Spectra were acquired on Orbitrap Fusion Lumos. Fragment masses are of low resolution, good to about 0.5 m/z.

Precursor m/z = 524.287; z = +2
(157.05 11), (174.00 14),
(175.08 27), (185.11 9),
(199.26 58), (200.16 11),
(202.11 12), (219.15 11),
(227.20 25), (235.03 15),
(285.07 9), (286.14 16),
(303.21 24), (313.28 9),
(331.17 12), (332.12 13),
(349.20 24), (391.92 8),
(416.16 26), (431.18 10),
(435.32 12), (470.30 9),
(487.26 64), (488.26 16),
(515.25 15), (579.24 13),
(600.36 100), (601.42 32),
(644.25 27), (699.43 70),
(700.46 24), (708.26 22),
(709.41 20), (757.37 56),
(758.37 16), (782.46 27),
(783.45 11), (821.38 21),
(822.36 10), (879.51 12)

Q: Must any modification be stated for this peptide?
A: Modified: yes (oxidation on M3).

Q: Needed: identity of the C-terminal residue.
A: Arginine (R).

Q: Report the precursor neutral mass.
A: Computed: 1046.559 Da. Method: (m/z − 1.00728) × 2.

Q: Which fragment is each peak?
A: 175.08 [y1 +R] | 303.21 [y2 +Q] | 416.16 [y3 +L] | 487.26 [y4 +A] | 600.36 [y5 +L] | 699.43 [y6 +V] | 202.11 [b2 +NS] | 349.20 [b3 +M(+15.99)] | 157.05 [y1-H2O] | 285.07 [y2-H2O] | 286.14 [y2-NH3] | 470.30 [y4-NH3] | 185.11 [b2-NH3] | 331.17 [b3-H2O] | 332.12 [b3-NH3] | 431.18 [b4-NH3] | 174.00 [a2] | 515.25 [precursor-H2O²⁺] | 488.26 [y4+i] | 601.42 [y5+i] | 700.46 [y6+i]

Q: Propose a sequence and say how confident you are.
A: NSM(+15.99)VLALQR (very high)